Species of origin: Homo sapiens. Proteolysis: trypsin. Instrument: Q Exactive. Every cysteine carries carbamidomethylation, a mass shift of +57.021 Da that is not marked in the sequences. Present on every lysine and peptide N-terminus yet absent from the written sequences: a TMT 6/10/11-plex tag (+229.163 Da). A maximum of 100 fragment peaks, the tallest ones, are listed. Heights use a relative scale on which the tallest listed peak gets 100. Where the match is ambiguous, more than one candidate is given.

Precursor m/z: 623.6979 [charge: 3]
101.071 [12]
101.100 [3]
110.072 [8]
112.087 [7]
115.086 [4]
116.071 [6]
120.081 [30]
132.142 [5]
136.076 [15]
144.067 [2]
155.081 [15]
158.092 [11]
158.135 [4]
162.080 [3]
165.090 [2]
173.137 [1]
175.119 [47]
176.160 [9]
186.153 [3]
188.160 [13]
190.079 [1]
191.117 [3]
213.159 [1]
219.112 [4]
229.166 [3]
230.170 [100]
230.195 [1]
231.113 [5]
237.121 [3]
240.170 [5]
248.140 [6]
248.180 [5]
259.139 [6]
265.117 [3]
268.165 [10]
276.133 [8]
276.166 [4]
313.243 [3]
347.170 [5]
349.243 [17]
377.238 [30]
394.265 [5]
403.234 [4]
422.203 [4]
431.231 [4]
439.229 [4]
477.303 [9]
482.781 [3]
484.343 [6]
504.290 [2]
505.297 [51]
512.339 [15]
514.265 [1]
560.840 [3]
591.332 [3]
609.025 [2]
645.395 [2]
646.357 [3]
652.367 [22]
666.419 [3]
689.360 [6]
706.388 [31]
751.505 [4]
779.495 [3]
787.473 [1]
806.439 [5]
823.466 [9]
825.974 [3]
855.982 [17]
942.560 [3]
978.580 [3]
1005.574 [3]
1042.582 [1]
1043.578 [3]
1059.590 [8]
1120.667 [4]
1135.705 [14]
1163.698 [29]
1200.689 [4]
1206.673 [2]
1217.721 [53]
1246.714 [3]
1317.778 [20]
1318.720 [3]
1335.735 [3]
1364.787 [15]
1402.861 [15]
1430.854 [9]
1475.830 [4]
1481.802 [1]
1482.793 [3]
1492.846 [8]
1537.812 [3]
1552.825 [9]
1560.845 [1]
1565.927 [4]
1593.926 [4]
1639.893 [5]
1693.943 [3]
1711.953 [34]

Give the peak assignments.
- y1 +R, 175.119
- y2 +T, 276.166
- y3 +Y, 439.229
- y6 +PGI, 706.388
- y8 +GK, 1120.667
- y8++, 560.840
- y9 +P, 1217.721
- y10 +F, 1364.787
- y11 +Q, 1492.846
- b1 +F, 377.238
- b2 +Q, 505.297
- b3 +F, 652.367
- b5 +PG, 806.439
- b6 +K, 1163.698
- b8 +PG, 1317.778
- b9 +I, 1430.854
- b10 +Y, 1593.926
- y1-NH3, 158.092
- y2-NH3, 259.139
- y3-NH3, 422.203
- y6-NH3, 689.360
- y9-NH3, 1200.689
- y11-NH3, 1475.830
- a1, 349.243
- a2, 477.303
- a6, 1135.705
- a9, 1402.861
- a10, 1565.927
- int. PG, 155.081
- int. YT-CO, 237.121
- int. QF-CO, 248.140
- int. YT, 265.117
- int. PGI, 268.165
- int. QF, 276.133
- int. PGIY, 431.231
- int. PGK, 512.339
- int. PGKPGI, 779.495
- Imm-Q, 101.071
- Imm-R-NH3, 112.087
- Imm-F, 120.081
- Imm-Y, 136.076
- whole tag, 230.170

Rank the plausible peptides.
#1 FQFPGKPGIYTR: 0.99

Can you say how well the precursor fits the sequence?
The calculated value is m/z 623.6978, and the resulting error is +0.2 ppm.